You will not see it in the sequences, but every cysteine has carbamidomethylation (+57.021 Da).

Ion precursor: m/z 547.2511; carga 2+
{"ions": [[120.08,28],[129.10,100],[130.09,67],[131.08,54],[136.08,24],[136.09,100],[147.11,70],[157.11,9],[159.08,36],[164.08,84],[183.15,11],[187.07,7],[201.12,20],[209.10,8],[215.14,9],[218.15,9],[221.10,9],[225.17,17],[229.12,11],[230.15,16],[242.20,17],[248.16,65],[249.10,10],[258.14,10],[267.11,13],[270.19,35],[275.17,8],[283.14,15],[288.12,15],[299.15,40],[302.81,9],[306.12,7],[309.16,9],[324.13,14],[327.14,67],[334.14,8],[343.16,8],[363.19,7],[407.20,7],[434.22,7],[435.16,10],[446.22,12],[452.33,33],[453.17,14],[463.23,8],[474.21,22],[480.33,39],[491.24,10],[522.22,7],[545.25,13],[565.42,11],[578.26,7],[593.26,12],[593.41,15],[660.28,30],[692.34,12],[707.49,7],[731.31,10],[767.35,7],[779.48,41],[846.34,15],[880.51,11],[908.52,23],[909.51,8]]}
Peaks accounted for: 147.11 = y1, 248.16 = y2, 363.19 = y3, 434.22 = y4, 767.35 = y7, 164.08 = b1, 327.14 = b2, 474.21 = b3, 545.25 = b4, 660.28 = b5, 731.31 = b6, 846.34 = b7, 129.10 = y1-H2O, 130.09 = y1-NH3, 230.15 = y2-H2O, 209.10 = y4-NH3^2+, 136.09 = a1, 299.15 = a2, 446.22 = a3, 159.08 = internal AD-CO, 187.07 = internal AD, 288.12 = internal ADT, 334.14 = internal FAD, 120.08 = imm. F, 136.08 = imm. Y
Possible sequences:
* (+26)-HYFADADTK (0.85)
Monoisotopic mass: 1092.4876 Da; Intensity explained: 60%; Cleavages seen: 8 of 8; Measured neutral mass: 1092.488 Da; Stretches of unproven order: none

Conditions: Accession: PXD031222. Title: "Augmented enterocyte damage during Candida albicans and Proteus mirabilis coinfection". Species listed for the study: Candida albicans and Proteus mirabilis HI4320. Sample details: strain: HI4320; medium: KBM cell culture medium; treatment: none (unconditioned medium); time: 5 h. Digestion of the proteins employed trypsin. Spectrometer: Q Exactive HF.